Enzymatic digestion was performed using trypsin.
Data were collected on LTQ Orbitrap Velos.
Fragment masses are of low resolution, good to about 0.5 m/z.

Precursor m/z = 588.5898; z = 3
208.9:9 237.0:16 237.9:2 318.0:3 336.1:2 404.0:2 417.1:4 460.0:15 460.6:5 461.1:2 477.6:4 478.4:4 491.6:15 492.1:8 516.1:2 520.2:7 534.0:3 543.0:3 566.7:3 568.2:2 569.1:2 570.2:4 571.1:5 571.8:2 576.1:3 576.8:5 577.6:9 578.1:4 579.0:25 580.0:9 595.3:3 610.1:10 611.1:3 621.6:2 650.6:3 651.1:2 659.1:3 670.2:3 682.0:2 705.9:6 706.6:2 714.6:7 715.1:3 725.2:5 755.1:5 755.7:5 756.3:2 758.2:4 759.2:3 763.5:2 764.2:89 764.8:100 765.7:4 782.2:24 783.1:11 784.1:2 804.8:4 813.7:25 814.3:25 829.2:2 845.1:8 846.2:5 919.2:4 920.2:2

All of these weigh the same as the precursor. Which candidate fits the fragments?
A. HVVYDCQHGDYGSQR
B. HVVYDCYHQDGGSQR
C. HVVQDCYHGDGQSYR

C: HVVQDCYHGDGQSYR. Matched b and y ion counts: 16 for A, 7 for B and 18 for C.

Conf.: very strong, 99%
Peak annotations: 610.1 = y5, 725.2 = y6 +D, 782.2 = y7 +G, 919.2 = y8 +H, 460.0 = y8^2, 650.6 = y11^2 +DCY, 764.8 = y13^2 +VQ, 813.7 = y14^2 +V, 237.0 = b2 +HV, 336.1 = b3 +V, 579.0 = b5 +QD, 845.1 = b7 +CY, 491.6 = b8^2 +H, 577.6 = b10^2 +GD, 670.2 = b12^2 +GQ, 318.0 = b3-H2O, 208.9 = a2, 580.0 = b5 isotope, 611.1 = y5 isotope, 783.1 = y7 isotope, 846.2 = b7 isotope, 920.2 = y8 isotope